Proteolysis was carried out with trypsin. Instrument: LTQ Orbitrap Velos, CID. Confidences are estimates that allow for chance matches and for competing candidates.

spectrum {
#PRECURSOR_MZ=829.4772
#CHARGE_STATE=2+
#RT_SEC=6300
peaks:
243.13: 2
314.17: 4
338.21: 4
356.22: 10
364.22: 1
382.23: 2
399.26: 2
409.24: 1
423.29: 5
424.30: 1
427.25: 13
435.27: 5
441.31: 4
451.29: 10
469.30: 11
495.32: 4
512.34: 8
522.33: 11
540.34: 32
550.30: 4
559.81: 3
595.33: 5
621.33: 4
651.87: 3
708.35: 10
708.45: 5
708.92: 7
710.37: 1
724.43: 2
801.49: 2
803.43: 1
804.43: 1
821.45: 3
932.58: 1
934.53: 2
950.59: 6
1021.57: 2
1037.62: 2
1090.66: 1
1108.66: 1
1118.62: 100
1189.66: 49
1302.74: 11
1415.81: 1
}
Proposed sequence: ELLIAPSILSADFLR
Certainty: secure, 99%
Chemical formula: C77H128N18O22; Mass error: -3.1 ppm; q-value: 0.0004; Measured neutral mass: 1656.940 Da
Annotated peaks: [(243.13, "b2"), (338.21, "b3-H2O"), (356.22, "b3"), (435.27, "y3"), (441.31, "a4"), (451.29, "b4-H2O"), (469.30, "b4"), (512.34, "a5"), (522.33, "b5-H2O"), (540.34, "b5"), (550.30, "y4"), (559.81, "y10 2+"), (595.33, "y11 2+"), (621.33, "y5"), (651.87, "y12 2+"), (724.43, "b7"), (804.43, "y7-NH3"), (821.45, "y7"), (932.58, "b9-H2O"), (934.53, "y8"), (950.59, "b9"), (1021.57, "y9"), (1037.62, "b10"), (1108.66, "b11"), (1118.62, "y10"), (1189.66, "y11"), (1302.74, "y12"), (1415.81, "y13")]